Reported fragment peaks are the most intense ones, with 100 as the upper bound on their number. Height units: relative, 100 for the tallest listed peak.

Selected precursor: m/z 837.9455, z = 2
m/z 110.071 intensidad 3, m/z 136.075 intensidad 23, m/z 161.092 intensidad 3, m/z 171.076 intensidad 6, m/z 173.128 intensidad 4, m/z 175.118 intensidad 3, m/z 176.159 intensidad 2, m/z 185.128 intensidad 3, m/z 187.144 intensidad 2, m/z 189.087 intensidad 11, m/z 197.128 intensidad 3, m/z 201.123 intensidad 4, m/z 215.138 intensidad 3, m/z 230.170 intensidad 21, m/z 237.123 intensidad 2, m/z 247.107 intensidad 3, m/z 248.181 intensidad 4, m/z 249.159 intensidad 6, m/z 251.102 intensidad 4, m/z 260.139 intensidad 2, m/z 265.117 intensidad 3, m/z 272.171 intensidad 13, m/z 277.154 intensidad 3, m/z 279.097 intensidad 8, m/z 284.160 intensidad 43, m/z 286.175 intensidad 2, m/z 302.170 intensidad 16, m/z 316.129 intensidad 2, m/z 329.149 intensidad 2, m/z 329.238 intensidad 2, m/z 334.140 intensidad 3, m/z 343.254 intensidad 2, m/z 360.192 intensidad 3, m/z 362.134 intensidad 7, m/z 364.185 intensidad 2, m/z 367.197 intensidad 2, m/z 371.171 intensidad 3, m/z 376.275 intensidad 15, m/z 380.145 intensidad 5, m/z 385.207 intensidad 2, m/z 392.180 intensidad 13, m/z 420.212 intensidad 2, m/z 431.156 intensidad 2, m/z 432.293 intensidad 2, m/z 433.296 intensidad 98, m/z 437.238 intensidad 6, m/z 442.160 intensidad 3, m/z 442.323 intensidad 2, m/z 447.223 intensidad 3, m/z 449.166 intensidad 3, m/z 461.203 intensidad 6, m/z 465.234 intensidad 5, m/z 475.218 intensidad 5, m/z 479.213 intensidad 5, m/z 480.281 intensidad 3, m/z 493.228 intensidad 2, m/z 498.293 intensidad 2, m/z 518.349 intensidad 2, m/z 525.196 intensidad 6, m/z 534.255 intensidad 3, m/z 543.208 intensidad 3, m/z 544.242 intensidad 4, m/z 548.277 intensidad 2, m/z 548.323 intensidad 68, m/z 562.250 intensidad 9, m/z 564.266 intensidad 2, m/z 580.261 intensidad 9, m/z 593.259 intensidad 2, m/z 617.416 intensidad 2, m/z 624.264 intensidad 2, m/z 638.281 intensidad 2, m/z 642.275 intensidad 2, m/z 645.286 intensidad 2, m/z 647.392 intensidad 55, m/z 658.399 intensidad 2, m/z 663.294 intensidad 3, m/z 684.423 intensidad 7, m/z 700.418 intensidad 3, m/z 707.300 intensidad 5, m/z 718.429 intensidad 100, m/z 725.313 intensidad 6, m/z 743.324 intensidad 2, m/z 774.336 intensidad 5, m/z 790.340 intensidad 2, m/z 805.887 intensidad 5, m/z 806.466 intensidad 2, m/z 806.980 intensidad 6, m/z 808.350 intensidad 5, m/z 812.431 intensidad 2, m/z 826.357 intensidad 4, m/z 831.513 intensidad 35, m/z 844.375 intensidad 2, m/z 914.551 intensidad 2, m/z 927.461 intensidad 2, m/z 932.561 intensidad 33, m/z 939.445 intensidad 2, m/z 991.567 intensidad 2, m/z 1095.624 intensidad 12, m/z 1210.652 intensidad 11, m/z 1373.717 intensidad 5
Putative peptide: TSLYDYTIAVDGK(tmt)
Confidence: near certain, 99%
Also possible: none close
Modified residues: a TMT 6/10/11-plex tag on K13
Calculated mass: 1673.8715 Da
Precursor mass error: +2.9 ppm
Bond coverage: 11 of 12
Taxon: Oceanidesulfovibrio marinus
Precursor neutral mass: 1673.876 Da
Order not fixed by the main ion series: T1-S2
Assigned peaks:
* 136.075 = immonium Y
* 161.092 = a2
* 171.076 = b2-H2O
* 173.128 = internal SL-CO
* 185.128 = internal IA
* 187.144 = internal TI-CO
* 189.087 = b2
* 197.128 = internal TI-H2O
* 201.123 = internal SL
* 215.138 = internal TI
* 230.170 = intact tag
* 237.123 = internal YT-CO
* 247.107 = internal YT-H2O
* 249.159 = internal LY-CO
* 251.102 = internal YD-CO
* 265.117 = internal YT
* 277.154 = internal LY
* 279.097 = internal YD
* 284.160 = b3-H2O
* 286.175 = internal TIA
* 302.170 = b3
* 362.134 = internal DYT-H2O
* 364.185 = internal SLY
* 376.275 = y1
* 380.145 = internal DYT
* 392.180 = internal LYD
* 433.296 = y2
* 437.238 = a4
* 442.160 = internal YDY
* 447.223 = b4-H2O
* 465.234 = b4
* 479.213 = internal SLYD
* 493.228 = internal DYTI
* 543.208 = internal YDYT
* 548.323 = y3
* 562.250 = b5-H2O
* 580.261 = b5
* 647.392 = y4
* 700.418 = y5-H2O
* 718.429 = y5
* 725.313 = b6-H2O
* 743.324 = b6
* 826.357 = b7-H2O
* 831.513 = y6
* 844.375 = b7
* 914.551 = y7-H2O
* 932.561 = y7
* 939.445 = b8-H2O
* 1095.624 = y8
* 1210.652 = y9
* 1373.717 = y10

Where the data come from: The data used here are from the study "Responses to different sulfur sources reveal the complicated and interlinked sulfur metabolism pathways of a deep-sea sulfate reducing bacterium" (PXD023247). This sample is of Oceanidesulfovibrio marinus origin. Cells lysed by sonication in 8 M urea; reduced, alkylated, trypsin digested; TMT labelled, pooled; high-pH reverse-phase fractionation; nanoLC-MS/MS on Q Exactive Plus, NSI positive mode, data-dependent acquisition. Sample details: run type: fraction series; strain: CS1; material: cells. Protein cleavage by trypsin. Instrument: Q Exactive Plus (fragmentation by HCD).